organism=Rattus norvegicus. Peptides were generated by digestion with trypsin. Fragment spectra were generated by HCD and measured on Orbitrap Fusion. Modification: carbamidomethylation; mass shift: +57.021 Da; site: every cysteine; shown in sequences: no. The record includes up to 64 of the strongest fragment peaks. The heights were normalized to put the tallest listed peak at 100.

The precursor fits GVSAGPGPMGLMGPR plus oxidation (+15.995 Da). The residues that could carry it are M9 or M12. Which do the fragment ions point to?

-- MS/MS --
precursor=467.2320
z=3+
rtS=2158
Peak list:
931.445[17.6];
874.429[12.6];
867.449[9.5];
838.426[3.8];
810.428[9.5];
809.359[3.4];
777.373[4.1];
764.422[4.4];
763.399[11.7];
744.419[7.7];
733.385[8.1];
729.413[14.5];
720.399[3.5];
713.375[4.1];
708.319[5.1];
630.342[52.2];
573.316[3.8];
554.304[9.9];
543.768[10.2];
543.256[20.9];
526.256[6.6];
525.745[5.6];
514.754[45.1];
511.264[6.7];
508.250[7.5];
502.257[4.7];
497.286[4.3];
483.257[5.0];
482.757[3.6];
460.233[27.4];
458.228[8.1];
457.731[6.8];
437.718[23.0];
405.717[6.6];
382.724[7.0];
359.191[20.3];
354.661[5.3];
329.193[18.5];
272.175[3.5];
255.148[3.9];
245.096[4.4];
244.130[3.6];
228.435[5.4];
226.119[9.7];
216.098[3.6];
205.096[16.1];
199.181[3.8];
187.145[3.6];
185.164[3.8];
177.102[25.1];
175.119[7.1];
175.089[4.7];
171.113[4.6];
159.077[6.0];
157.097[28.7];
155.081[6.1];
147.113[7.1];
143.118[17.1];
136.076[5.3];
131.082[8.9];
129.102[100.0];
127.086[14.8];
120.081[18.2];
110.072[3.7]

GVSAGPGPM[Oxidation]GLMGPR, with M9 as the site. The ions y4 at 460.233, y5 at 573.316 and y6 at 630.342 fit M9 and not M12.

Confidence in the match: confident, 99%
Ion assignments:
mz,ion
129.102,a2
630.342,y6
514.754,y10++
157.097,b2
460.233,y4
437.718,y8++
543.256,y11++
329.193,y3
931.445,y9
143.118,internal-GL-CO
127.086,internal-GP-CO
874.429,y8
226.119,b3-H2O
810.428,y8-CH4SO
867.449,y9-CH4SO
131.082,internal-SA-CO
508.250,b7-H2O
175.119,y1
511.264,y11-CH4SO++
405.717,y8-CH4SO++
526.256,b7
155.081,internal-GP
159.077,internal-SA
171.113,internal-GL
245.096,internal-PM[Oxidation]
777.373,y7
713.375,y7-CH4SO
255.148,y2-NH3
573.316,y5
244.130,b3
482.757,y10-CH4SO++
216.098,internal-SAG
272.175,y2
809.359,b10-H2O